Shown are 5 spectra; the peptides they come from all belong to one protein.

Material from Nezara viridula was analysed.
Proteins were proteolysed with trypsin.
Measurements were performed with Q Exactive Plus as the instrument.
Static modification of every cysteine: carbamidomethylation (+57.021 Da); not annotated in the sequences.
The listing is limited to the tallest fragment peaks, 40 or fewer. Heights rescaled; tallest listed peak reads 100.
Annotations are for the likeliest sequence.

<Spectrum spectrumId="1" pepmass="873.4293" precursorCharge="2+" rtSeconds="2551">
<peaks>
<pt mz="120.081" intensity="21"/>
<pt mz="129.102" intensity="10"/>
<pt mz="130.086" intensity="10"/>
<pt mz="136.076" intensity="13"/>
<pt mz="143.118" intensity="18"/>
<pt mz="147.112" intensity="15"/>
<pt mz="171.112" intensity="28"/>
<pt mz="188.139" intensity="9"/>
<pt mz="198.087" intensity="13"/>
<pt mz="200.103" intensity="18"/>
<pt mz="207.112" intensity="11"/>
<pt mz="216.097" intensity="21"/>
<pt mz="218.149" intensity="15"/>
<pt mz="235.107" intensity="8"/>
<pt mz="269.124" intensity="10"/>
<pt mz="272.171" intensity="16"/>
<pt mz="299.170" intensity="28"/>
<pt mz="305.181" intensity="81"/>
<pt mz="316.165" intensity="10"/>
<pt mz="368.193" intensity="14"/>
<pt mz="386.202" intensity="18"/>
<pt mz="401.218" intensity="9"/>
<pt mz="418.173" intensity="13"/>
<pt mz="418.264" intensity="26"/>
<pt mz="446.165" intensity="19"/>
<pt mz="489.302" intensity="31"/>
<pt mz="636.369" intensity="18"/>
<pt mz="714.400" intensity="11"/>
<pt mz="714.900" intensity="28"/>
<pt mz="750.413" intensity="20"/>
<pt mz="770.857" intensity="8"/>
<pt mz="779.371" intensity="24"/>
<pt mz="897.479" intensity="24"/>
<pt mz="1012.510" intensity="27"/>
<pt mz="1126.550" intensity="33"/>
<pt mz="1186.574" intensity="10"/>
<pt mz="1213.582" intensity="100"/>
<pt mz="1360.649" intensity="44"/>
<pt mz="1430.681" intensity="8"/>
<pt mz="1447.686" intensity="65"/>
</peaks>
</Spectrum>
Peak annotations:
ion	m/z
y1+	147.11
y2+	218.15
y3+	305.18
y4+	418.26
y5+	489.30
y6+	636.37
y7+	750.41
y8+	897.48
y9+	1012.51
y10+	1126.55
y11+	1213.58
y12+	1360.65
y13+	1447.69
b2+	171.11
b3+	299.17
b4+	386.20
y1-H2O+	129.10
y1-NH3+	130.09
y14-H2O++	779.37
b4-H2O+	368.19
a2+	143.12
internal-QS-H2O	198.09
internal-AQ	200.10
internal-SF-CO	207.11
internal-QS	216.10
internal-SF	235.11
imm(F)	120.08
Candidates, best first:
#1 VAQSFSNDFNFAISAK	99%

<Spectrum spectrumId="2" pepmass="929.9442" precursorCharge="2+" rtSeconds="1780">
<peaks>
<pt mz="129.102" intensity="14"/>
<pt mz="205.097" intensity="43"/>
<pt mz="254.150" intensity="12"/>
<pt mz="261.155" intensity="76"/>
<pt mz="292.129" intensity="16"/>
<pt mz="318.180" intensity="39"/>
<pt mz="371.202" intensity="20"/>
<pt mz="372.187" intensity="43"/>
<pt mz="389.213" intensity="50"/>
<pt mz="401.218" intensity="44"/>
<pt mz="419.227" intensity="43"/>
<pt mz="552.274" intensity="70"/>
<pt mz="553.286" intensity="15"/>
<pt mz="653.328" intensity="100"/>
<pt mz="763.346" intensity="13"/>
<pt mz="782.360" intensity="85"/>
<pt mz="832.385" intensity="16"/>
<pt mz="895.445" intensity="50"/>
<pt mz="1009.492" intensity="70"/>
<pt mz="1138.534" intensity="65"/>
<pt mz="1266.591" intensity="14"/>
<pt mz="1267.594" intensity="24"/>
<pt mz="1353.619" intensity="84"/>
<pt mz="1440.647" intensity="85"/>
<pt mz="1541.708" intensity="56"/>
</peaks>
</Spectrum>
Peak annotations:
ion	m/z
y2+	261.16
y3+	389.21
y4+	552.27
y5+	653.33
y6+	782.36
y7+	895.45
y8+	1009.49
y9+	1138.53
y10+	1266.59
y11+	1353.62
y12+	1440.65
y13+	1541.71
b2+	205.10
b3+	318.18
b4+	419.23
y1-H2O+	129.10
y3-H2O+	371.20
y3-NH3+	372.19
b4-H2O+	401.22
b8-H2O+	832.39
internal-YQ	292.13
Candidates, best first:
#1 FGITSSQENLETYQNK	99%

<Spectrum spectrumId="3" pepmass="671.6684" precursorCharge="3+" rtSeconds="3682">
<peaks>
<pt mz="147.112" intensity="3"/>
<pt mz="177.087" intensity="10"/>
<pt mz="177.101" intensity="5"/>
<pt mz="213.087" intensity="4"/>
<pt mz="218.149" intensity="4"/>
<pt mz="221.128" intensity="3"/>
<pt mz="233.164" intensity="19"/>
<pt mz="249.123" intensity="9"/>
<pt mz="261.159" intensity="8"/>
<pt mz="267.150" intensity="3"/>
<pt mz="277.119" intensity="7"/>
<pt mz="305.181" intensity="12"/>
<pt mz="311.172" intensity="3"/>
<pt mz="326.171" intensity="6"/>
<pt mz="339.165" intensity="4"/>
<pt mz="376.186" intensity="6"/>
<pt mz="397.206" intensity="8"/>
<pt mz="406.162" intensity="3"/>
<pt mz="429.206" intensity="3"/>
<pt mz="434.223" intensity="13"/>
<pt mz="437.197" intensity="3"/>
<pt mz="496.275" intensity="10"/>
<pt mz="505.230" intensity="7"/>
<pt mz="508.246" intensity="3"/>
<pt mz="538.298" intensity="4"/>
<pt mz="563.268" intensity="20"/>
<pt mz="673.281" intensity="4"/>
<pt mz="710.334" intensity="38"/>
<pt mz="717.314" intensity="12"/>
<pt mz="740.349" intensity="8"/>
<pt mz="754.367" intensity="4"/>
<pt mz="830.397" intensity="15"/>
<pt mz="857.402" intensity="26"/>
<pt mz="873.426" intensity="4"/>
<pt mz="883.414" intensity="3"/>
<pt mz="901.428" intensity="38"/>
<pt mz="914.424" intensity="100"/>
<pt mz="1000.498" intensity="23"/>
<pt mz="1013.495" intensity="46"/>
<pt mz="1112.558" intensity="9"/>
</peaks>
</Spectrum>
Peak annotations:
ion	m/z
y1+	147.11
y2+	218.15
y3+	305.18
y4+	434.22
y5+	563.27
y6+	710.33
y7+	857.40
y7++	429.21
y8+	914.42
y9+	1013.50
y10+	1112.56
b2+	261.16
b3+	376.19
b4+	505.23
b6+	717.31
b7+	830.40
b8+	901.43
b9+	1000.50
b8-H2O+	883.41
a2+	233.16
internal-PD	213.09
internal-FE-CO	249.12
internal-FE	277.12
internal-PDL	326.17
internal-PDLA	397.21
internal-FEE	406.16
internal-PDLAV	496.28
Candidates, best first:
#1 FLDEPDLAVVGFFEESAK	99%

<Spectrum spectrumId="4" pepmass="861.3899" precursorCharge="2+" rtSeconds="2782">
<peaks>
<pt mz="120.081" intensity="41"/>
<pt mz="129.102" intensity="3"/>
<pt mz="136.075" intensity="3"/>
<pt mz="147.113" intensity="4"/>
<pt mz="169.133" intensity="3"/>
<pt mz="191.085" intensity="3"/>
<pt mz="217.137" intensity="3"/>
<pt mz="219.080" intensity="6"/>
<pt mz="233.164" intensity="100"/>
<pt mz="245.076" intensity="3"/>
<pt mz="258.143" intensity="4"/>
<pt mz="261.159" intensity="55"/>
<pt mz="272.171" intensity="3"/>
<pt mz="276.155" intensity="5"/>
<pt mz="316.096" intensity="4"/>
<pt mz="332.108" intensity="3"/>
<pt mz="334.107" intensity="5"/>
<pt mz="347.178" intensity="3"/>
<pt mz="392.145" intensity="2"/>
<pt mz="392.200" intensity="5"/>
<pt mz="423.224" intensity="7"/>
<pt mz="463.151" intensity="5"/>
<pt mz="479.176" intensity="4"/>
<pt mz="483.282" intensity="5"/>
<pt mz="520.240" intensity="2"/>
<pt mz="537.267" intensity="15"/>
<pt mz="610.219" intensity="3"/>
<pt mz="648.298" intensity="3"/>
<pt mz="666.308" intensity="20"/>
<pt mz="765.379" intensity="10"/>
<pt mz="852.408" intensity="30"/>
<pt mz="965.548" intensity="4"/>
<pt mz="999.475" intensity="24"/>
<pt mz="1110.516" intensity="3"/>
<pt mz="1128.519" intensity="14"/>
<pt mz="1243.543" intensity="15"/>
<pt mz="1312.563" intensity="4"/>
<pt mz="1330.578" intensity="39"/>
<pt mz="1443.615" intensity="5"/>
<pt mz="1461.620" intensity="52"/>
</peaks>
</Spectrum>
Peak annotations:
ion	m/z
y1+	147.11
y2+	276.16
y3+	423.22
y4+	537.27
y5+	666.31
y6+	765.38
y7+	852.41
y8+	999.48
y9+	1128.52
y10+	1243.54
y11+	1330.58
y12+	1461.62
b2+	261.16
b3+	392.20
y1-H2O+	129.10
y2-H2O+	258.14
y4-NH3+	520.24
y5-H2O+	648.30
y9-H2O+	1110.52
y11-H2O+	1312.56
y12-H2O+	1443.62
a2+	233.16
internal-MS-CO	191.09
internal-MS	219.08
internal-DE	245.08
internal-MSD-H2O	316.10
internal-SDE	332.11
internal-MSD	334.11
internal-DEF	392.15
internal-MSDE	463.15
internal-SDEF	479.18
imm(F)	120.08
Candidates, best first:
#1 FIMSDEFSVENFEK	99%

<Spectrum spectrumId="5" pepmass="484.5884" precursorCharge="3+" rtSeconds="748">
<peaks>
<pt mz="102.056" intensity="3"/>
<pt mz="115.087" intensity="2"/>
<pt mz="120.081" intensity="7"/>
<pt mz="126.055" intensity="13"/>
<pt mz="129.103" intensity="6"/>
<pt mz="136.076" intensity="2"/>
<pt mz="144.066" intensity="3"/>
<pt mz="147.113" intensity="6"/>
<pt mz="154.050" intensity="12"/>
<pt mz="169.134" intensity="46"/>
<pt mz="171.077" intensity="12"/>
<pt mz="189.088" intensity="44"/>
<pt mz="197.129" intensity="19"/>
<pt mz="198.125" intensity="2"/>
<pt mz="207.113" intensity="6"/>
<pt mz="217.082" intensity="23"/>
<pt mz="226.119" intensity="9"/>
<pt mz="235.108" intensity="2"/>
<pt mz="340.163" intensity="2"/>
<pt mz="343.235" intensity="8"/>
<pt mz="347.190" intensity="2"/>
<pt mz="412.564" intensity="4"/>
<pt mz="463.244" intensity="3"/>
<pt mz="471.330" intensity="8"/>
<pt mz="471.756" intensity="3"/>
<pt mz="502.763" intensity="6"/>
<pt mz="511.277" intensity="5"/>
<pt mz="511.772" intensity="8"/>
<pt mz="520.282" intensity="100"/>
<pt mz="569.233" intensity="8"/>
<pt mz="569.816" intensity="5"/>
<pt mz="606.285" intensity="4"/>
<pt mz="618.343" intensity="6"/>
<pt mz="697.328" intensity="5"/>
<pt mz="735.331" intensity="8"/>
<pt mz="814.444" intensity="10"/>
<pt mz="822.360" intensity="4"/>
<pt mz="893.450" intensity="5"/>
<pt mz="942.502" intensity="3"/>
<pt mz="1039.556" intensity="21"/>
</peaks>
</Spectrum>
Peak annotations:
ion	m/z
y1+	147.11
y3+	343.24
y4+	471.33
y7+	814.44
y8+	942.50
y8++	471.76
y9+	1039.56
y9++	520.28
y10++	569.82
y11++	618.34
y11+++	412.56
b2+	217.08
y1-H2O+	129.10
y8-NH3++	463.24
y9-H2O++	511.28
y9-NH3++	511.77
b7-NH3+	735.33
a2+	189.09
internal-PV-CO	169.13
internal-PV	197.13
internal-PQ-CO	198.13
internal-PQ	226.12
internal-PQN	340.16
internal-PQNND	569.23
internal-PQNNDK	697.33
imm(E)	102.06
Candidates, best first:
#1 SEPVPQNNDKPVK	99%

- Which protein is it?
  Protein disulfide-isomerase (NEZAVI_LOCUS3568, A0A9P0H442).

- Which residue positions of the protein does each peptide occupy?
  FLDEPDLAVVGFFEESAK (148-165), FGITSSQENLETYQNK (183-198), VAQSFSNDFNFAISAK (279-294), FIMSDEFSVENFEK (326-339), SEPVPQNNDKPVK (355-367).

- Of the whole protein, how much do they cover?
  77 of 492 residues covered (16%).